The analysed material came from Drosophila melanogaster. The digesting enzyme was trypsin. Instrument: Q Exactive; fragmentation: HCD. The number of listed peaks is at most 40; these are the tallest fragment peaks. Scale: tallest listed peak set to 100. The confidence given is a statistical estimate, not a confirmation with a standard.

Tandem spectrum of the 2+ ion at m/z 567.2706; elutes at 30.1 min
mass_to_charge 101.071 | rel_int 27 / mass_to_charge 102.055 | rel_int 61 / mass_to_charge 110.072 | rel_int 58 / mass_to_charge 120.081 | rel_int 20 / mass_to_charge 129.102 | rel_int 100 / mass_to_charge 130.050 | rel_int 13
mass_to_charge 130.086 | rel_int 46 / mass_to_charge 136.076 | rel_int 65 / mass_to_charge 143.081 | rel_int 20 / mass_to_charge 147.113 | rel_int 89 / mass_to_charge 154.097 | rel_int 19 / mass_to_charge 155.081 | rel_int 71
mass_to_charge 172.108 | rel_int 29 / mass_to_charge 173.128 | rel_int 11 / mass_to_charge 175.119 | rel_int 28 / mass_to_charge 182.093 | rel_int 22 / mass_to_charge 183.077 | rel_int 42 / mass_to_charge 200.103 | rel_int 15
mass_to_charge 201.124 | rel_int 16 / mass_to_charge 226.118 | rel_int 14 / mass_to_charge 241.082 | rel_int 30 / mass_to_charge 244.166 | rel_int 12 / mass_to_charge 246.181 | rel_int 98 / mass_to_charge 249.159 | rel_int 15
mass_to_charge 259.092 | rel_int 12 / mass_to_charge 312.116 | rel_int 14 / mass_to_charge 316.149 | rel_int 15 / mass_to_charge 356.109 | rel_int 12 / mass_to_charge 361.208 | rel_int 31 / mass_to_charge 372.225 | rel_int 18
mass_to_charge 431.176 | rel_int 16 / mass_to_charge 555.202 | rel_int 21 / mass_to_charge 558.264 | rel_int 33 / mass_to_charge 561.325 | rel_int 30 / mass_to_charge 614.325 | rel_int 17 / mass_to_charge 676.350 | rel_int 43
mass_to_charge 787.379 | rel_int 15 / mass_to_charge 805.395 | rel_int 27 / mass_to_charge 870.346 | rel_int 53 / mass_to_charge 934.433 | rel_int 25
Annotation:
| m/z | ion |
|---|---|
| 101.071 | a1 |
| 102.055 | Imm-E |
| 129.102 | y1-H2O |
| 130.086 | y1-NH3 |
| 147.113 | y1 |
| 172.108 | a2 |
| 173.128 | int SL-CO |
| 182.093 | b2-H2O |
| 183.077 | b2-NH3 |
| 200.103 | b2 |
| 201.124 | int SL |
| 241.082 | int EE-H2O |
| 246.181 | y2 |
| 259.092 | int EE |
| 312.116 | b3-NH3 |
| 316.149 | int DSL |
| 361.208 | y3 |
| 431.176 | int DSLD |
| 555.202 | b5-H2O |
| 558.264 | precursor-H2O++ |
| 561.325 | y5 |
| 676.350 | y6 |
| 787.379 | y7-H2O |
| 805.395 | y7 |
| 870.346 | b8-H2O |
| 934.433 | y8 |
Top candidate: QAEEDSLDVK (firm, 99%)
Formula: C46H76N12O21
Theoretical neutral mass: 1132.5248 Da
Precursor mass error: +1.6 ppm
Protein's organism: Drosophila melanogaster
Observed mass: 1132.527 Da
Order not shown by the fragments: Q1-A2, S6-L7